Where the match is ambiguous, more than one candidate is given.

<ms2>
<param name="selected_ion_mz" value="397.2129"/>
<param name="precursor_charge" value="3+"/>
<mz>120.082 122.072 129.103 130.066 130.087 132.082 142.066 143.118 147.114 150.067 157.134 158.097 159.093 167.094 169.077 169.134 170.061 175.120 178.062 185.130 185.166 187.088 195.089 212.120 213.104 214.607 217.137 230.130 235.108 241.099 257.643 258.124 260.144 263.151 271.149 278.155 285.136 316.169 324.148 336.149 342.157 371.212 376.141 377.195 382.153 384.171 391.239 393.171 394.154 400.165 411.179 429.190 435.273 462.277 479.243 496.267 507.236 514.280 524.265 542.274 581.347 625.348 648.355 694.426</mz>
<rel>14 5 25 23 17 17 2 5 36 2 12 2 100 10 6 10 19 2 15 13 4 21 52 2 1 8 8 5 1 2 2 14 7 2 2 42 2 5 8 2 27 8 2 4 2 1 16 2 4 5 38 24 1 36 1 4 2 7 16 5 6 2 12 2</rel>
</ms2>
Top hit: GHFSIWALMK
Reliability: confident
Modifications: none
Elemental formula: C57H84N14O12S
Calculated monoisotopic mass: 1188.6114 Da
Precursor neutral mass: 1188.617 Da
Residues the ladder does not order: G1-H2
Fragment assignments: {"Imm-F": 120.08, "y1-H2O": 129.10, "y1-NH3": 130.09, "y1": 147.11, "int. AL-CO": 157.13, "Imm-W": 159.09, "a2": 167.09, "int. AL": 185.13, "b2": 195.09, "int. WA-CO": 230.13, "int. FS": 235.11, "int. WA": 258.12, "y2-H2O": 260.14, "y2": 278.16, "int. HF": 285.14, "y5-NH3²⁺": 316.17, "b3-H2O": 324.15, "b3": 342.16, "int. IWA": 371.21, "y3": 391.24, "b4-H2O": 411.18, "b4": 429.19, "y4": 462.28, "a5": 514.28, "b5-H2O": 524.27, "b5": 542.27, "y5": 648.36}

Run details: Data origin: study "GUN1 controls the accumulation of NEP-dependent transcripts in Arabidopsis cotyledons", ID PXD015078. The sample was prepared from Arabidopsis thaliana. Sample details: strain: Col-0; genotype: wild type; material: seedlings (cotyledons); treatment: lincomycin; time: 6 days after sowing; extract: soluble protein fraction. The proteins had been digested by trypsin. The measurements were made on Q Exactive.